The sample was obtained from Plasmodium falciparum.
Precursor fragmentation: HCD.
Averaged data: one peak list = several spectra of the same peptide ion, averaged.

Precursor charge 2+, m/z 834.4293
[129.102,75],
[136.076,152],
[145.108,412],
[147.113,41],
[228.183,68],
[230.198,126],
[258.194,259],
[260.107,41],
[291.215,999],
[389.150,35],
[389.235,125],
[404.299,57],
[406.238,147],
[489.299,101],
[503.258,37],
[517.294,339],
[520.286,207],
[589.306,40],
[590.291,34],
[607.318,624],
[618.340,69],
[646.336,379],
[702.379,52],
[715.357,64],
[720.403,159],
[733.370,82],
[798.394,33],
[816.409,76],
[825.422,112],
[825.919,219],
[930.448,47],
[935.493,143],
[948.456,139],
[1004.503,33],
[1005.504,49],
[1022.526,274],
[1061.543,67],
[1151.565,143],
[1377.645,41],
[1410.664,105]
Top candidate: (itraq4)-LMQESTNISNDK(itraq4)
Confidence: near certain, 99%
Other possibilities: none
Mods: an iTRAQ 4-plex tag on the N-terminus and an iTRAQ 4-plex tag on K12
Elemental formula: C63[13C]6H118N18[15N]2O25S
Calculated mass: 1666.8440 Da
Intensity explained: 92%
Bond coverage: 10 of 11
Order taken from the database: T6-N7
Ions assigned:
291.215  y1
406.238  y2
520.286  y3
607.318  y4
720.403  y5
935.493  y7
1022.526  y8
1151.565  y9
1410.664  y11
258.194  b1
389.235  b2
517.294  b3
646.336  b4
733.370  b5
948.456  b7
1061.543  b8
1377.645  b11
503.258  y3-NH3
589.306  y4-H2O
590.291  y4-NH3
1005.504  y8-NH3
715.357  b5-H2O
816.409  b6-H2O
930.448  b7-H2O
230.198  a1
489.299  a3
618.340  a4
825.422  precursor-H2O^2
825.919  precursor-NH3^2
260.107  internal MQ
389.150  internal MQE
145.108  intact tag